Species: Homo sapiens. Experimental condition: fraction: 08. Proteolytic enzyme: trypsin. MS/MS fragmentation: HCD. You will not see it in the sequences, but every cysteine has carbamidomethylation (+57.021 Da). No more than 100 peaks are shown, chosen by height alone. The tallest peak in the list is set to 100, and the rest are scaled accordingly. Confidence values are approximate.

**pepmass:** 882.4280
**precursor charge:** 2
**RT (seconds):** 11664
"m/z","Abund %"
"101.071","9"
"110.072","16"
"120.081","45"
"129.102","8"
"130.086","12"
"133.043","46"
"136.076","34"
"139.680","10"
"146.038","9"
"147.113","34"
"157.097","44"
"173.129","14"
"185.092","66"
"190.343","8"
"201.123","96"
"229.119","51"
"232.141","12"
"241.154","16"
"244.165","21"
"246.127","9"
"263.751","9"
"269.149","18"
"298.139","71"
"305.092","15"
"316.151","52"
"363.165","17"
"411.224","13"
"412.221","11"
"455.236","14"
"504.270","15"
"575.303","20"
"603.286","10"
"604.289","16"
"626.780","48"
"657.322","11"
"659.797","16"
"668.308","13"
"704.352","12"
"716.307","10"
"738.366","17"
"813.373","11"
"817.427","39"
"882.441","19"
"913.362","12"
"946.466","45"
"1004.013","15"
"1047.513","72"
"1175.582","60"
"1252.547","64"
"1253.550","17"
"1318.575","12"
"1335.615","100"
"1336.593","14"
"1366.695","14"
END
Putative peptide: DLSLCQTELEADLEK
Posterior probability: 99%
Mods: only the fixed ones
Chemical formula: C73H122N18O30S
Mass error: +6.8 ppm
Explained intensity: 54%
Cleavages seen: 11 of 14
From protein: Sorbin and SH3 domain-containing protein 1 (SORBS1, Q9BX66)
Location: 607-621
Species: Homo sapiens
Order not fixed by the main ion series: D1-L2, D12-E14
Marked peaks:
mz,ion
147.113,y1
504.270,y4
575.303,y5
704.352,y6
817.427,y7
946.466,y8
1047.513,y9
1175.582,y10
1335.615,y11
668.308,y11++
229.119,b2
316.151,b3
129.102,y1-H2O
130.086,y1-NH3
1318.575,y11-NH3
659.797,y11-NH3++
298.139,b3-H2O
411.224,b4-H2O
201.123,a2
101.071,immonium Q
133.043,immonium C(cam)